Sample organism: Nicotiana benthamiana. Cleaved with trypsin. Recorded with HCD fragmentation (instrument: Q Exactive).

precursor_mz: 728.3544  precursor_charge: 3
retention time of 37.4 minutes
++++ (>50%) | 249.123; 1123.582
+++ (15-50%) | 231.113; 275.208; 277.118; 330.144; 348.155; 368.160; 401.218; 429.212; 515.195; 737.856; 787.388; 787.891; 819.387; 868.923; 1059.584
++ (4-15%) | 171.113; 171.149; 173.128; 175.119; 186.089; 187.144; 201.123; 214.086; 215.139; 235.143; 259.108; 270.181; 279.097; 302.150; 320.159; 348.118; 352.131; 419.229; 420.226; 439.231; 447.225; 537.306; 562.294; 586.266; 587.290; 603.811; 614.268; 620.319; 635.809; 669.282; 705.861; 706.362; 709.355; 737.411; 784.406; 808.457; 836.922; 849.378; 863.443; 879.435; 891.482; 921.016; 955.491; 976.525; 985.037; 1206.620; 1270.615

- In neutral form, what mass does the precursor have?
  In daltons, 2182.041, from (m/z − 1.00728) × 3.

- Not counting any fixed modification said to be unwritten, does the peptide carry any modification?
  Yes. Modification list: oxidation on M9 and oxidation on M12.

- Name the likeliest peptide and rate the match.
  #1 EFAVVYGFM[+15.9949]PAM[+15.9949]ATVFDKK, near certain, 99%

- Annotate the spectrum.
  1123.582: y_10, 249.123: a_2, 1059.584: y_10-CH4SO, 348.155: b_3, 819.387: y_14 2+, 330.144: b_3-H2O, 277.118: b_2, 429.212: b_4-H2O, 787.891: y_14-CH4SO 2+ iso1, 787.388: y_14-CH4SO 2+, 368.160: int. YGF, 275.208: y_2, 515.195: int. YGFM[+15.9949], 868.923: y_15 2+, 737.856: y_13 2+, 259.108: b_2-H2O, 562.294: y_10 2+, 537.306: y_4, 836.922: y_15-CH4SO 2+, 808.457: y_7, 955.491: y_8, 447.225: b_4, 352.131: int. GFM[+15.9949], 706.362: y_13-CH4SO 2+ iso1, 201.123: int. TV, 635.809: y_11 2+, 1270.615: y_11, 705.861: y_13-CH4SO 2+, 603.811: y_11-CH4SO 2+, 173.128: int. TV-CO, 320.159: a_3, 171.113: int. AV, 709.355: b_6, 737.411: y_6, 419.229: a_4, 1206.620: y_11-CH4SO, 270.181: int. AVV

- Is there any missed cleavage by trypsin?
  1 in total, after K18.